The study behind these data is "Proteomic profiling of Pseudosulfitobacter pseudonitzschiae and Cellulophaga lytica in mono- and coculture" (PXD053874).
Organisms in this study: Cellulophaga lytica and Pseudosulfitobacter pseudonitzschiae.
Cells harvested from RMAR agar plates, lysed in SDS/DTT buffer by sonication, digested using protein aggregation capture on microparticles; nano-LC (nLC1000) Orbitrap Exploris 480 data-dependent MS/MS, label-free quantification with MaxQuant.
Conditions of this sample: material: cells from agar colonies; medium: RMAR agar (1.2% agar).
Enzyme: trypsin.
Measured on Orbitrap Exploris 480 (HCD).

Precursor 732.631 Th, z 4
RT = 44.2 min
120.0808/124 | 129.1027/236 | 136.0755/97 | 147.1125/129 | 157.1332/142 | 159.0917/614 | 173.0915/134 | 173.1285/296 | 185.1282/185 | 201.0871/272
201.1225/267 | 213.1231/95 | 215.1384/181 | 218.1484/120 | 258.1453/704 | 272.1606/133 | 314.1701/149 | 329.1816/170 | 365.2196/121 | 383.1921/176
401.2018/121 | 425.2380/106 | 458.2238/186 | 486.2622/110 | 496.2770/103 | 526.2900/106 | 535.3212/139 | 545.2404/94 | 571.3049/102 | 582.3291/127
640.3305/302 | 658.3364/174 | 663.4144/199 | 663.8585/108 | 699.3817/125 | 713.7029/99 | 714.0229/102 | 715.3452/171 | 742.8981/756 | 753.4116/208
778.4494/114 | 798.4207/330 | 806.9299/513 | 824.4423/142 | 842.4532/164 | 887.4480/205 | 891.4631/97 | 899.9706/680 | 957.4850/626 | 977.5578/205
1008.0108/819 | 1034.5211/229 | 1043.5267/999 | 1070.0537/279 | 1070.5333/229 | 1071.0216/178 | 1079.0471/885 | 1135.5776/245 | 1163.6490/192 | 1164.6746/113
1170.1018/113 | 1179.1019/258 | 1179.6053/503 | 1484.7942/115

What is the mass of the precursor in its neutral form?
Multiplying (m/z − 1.00728) by 4 gives a neutral mass of 2926.495 Da.

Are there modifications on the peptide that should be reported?
Negative.

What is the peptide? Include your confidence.
SGLAELSLAATDWQSAYWAKDKGLFAK
Reliability: firm, 99%

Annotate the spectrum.
120.0808 → imm(F)
129.1027 → y1-H2O
136.0755 → imm(Y)
147.1125 → y1
157.1332 → internal LA-CO
159.0917 → imm(W)
173.0915 → internal AT
185.1282 → internal LA
201.0871 → internal AE
201.1225 → y2-NH3
218.1484 → y2
258.1453 → b3
272.1606 → internal SLA
314.1701 → internal LAE
329.1816 → b4
365.2196 → y3
401.2018 → internal AELS
458.2238 → b5
535.3212 → y5
571.3049 → b6
582.3291 → y10 2+
640.3305 → b7-H2O
658.3364 → b7
663.4144 → y6
663.8585 → y11 2+
699.3817 → y12 2+
742.8981 → y13 2+
753.4116 → b8-H2O
778.4494 → y7
798.4207 → y14-NH3 2+
806.9299 → y14 2+
824.4423 → b9-H2O
842.4532 → b9
891.4631 → y15-NH3 2+
899.9706 → y15 2+
957.4850 → y16 2+
1008.0108 → y17 2+
1034.5211 → y18-H2O 2+
1043.5267 → y18 2+
1070.0537 → y19-H2O 2+
1070.5333 → y19-NH3 2+
1079.0471 → y19 2+
1135.5776 → y20 2+
1163.6490 → y10
1170.1018 → y21-H2O 2+
1179.1019 → y21 2+
1179.6053 → y21 2+ M+1
1484.7942 → y13

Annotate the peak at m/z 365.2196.
m/z 365.2196, ion y3, the last 3 residues (FAK), charge 1+.

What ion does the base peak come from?
The peak at m/z 1043.5267 is y18 2+: the last 18 residues (ATDWQSAYWAKDKGLFAK), charge 2+.

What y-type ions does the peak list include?
y1, y2, y3, y5, y6, y7, y10, y11, y12, y13, y14, y15, y16, y17, y18, y19, y20 and y21.